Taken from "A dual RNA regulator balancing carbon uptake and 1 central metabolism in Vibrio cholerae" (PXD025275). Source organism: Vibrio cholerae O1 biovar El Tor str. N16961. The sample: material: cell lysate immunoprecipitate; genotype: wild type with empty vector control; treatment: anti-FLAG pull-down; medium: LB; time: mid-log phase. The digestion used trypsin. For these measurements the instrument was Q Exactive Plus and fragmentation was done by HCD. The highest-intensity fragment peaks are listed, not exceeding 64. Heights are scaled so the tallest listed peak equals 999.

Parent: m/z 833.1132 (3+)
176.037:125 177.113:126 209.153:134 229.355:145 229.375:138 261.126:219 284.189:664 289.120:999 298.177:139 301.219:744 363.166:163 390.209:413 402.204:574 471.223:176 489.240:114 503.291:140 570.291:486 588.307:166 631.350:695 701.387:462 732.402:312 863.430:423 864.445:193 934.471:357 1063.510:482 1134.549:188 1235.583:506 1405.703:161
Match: M[Oxidation]LLSVLYIIGIMAEAMTGALSAGR - moderate; alternatively MLLSVLYIIGIM[Oxidation]AEAMTGALSAGR - very low
These differ only in where the modification sits.
Measured neutral mass: 2496.318 Da
Peak labels under the best match: b2 = 261.13; y4 = 390.21; y5 = 503.29; y7 = 631.35; y8 = 732.40; y9 = 863.43; y10 = 934.47; y11 = 1063.51; y12 = 1134.55